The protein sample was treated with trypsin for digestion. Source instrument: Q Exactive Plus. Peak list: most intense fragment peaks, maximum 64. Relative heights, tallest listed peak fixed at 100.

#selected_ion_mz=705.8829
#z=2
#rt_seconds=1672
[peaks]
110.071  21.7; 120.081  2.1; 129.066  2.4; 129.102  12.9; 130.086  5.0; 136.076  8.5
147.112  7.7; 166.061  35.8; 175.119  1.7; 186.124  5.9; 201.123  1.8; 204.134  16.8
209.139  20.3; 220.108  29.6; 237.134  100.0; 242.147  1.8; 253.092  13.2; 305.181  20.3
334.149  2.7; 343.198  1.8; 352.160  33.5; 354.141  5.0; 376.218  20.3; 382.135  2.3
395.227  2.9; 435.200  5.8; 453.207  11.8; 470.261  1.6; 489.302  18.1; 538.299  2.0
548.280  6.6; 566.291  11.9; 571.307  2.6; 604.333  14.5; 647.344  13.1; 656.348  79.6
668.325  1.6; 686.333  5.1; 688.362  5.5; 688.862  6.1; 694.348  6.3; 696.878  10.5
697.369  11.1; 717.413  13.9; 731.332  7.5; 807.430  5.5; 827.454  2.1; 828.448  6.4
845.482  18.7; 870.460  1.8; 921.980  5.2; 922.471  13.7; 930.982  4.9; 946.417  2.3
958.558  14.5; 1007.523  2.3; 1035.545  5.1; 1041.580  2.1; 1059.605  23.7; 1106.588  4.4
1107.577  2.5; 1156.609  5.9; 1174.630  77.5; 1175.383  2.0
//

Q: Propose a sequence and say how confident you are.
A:
1. VHDTIQLDIATGK (99%)

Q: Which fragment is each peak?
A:
  110.071 imm(H)
  129.102 y1-H2O
  130.086 y1-NH3
  147.112 y1
  186.124 y2-H2O
  204.134 y2
  209.139 a2
  237.134 b2
  253.092 int HD
  305.181 y3
  334.149 b3-H2O
  343.198 int TIQ
  352.160 b3
  354.141 int HDT
  376.218 y4
  435.200 b4-H2O
  453.207 b4
  470.261 int IQLD
  489.302 y5
  538.299 a5
  548.280 b5-H2O
  566.291 b5
  604.333 y6
  647.344 y12-H2O++
  656.348 y12++
  694.348 b6
  696.878 p-H2O++
  697.369 p-NH3++
  717.413 y7
  807.430 b7
  827.454 y8-H2O
  828.448 y8-NH3
  845.482 y8
  922.471 b8
  958.558 y9
  1035.545 b9
  1041.580 y10-H2O
  1059.605 y10
  1106.588 b10
  1156.609 y11-H2O
  1174.630 y11

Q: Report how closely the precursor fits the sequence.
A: The m/z should be 705.8830 in theory, so the error is -0.1 ppm.

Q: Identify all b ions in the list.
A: b2, b3, b4, b5, b6, b7, b8, b9 and b10.

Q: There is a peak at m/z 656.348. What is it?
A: m/z 656.348 represents y12++, namely the last 12 residues (HDTIQLDIATGK), charge 2+.

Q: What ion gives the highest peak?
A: That peak, m/z 237.134, is b2: the first 2 residues (VH), charge 1+.